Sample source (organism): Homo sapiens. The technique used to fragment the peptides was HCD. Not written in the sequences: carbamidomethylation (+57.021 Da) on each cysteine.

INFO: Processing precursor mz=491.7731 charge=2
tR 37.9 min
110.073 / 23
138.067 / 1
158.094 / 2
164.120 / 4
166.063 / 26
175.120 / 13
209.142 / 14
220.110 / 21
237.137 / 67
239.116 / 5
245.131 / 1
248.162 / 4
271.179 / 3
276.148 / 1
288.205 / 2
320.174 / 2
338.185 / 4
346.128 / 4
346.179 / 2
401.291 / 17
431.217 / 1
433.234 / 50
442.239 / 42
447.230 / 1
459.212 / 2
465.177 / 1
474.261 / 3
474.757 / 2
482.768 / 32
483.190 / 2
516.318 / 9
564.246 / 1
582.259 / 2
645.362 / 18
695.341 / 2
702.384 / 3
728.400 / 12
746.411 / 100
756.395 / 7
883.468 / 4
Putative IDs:
  VHTEDIIR - secure
Modifications: none
Calculated mass: 981.5243 Da
Explained intensity: 84%
Order not fixed by the main ion series: none
Assignments:
- 110.073: imm(H)
- 158.094: y_1-NH3
- 175.120: y_1
- 209.142: a_2
- 237.137: b_2
- 239.116: internal HT
- 271.179: y_2-NH3
- 288.205: y_2
- 320.174: b_3-H2O
- 338.185: b_3
- 346.128: internal TED
- 401.291: y_3
- 433.234: y_7-H2O++
- 442.239: y_7++
- 459.212: internal TEDI
- 482.768: p-H2O++
- 483.190: internal HTED
- 516.318: y_4
- 564.246: b_5-H2O
- 582.259: b_5
- 645.362: y_5
- 695.341: b_6
- 728.400: y_6-H2O
- 746.411: y_6
- 883.468: y_7